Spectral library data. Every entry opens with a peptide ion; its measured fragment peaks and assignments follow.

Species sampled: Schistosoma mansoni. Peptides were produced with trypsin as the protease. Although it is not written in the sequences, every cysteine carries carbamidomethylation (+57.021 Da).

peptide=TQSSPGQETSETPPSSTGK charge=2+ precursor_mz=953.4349
170.61 / 14
195.08 / 77
198.14 / 143
203.25 / 12
204.13 / 33 (y2)
216.61 / 11
230.11 / 208 (b2)
230.91 / 12
244.73 / 13
269.89 / 18
283.14 / 86 (internal PGQ)
299.14 / 67 (b3-H2O)
303.50 / 19
305.18 / 41 (y3)
312.84 / 15
315.16 / 16
317.15 / 63 (b3)
336.33 / 14
337.49 / 13
360.19 / 14
365.08 / 16
368.20 / 15
386.17 / 25 (b4-H2O)
392.21 / 16 (y4)
398.44 / 44
398.48 / 53
412.18 / 29 (internal PGQE)
434.37 / 15
479.25 / 28 (y5)
533.90 / 21
545.26 / 40
551.27 / 18
576.30 / 100 (y6)
585.20 / 20
585.62 / 18
603.17 / 20
605.91 / 19
655.34 / 36 (y7-H2O)
673.35 / 999 (y7)
736.21 / 26
746.41 / 23
774.40 / 123 (y8)
812.34 / 34
830.35 / 33
874.50 / 112
898.98 / 26
903.44 / 47 (y9)
990.48 / 116 (y10)
1033.47 / 121
1091.53 / 175 (y11)
1220.56 / 50 (y12)
1405.63 / 54 (y14)
1502.69 / 355 (y15)
1593.90 / 258
Match probability: 0.99

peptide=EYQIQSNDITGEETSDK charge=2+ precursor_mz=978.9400
136.08 / 48 (imm(Y))
138.06 / 106
147.11 / 74 (y1)
175.12 / 49
186.31 / 31
197.13 / 93
214.16 / 66 (internal QI-CO)
225.12 / 38
234.88 / 33
238.31 / 56
242.15 / 104 (internal QI)
246.77 / 40
247.11 / 282
262.14 / 92 (y2)
265.12 / 154 (a2)
275.10 / 308 (b2-H2O)
292.13 / 207 (internal YQ)
293.11 / 67 (b2)
306.40 / 47
318.71 / 43
339.17 / 40
349.17 / 102 (y3)
397.20 / 344
397.24 / 68
403.16 / 809 (b3-H2O)
421.17 / 496 (b3)
450.22 / 241 (y4)
471.23 / 60
579.26 / 201 (y5)
609.30 / 111
765.33 / 437 (y7)
866.38 / 687 (y8)
1081.92 / 78
1094.48 / 107 (y10)
1208.52 / 99 (y11)
1278.55 / 119 (y12-NH3)
1280.65 / 91
1295.56 / 999 (y12)
1406.59 / 656 (y13-NH3)
1423.61 / 243 (y13)
1536.70 / 128 (y14)
1588.81 / 873
Match probability: 0.99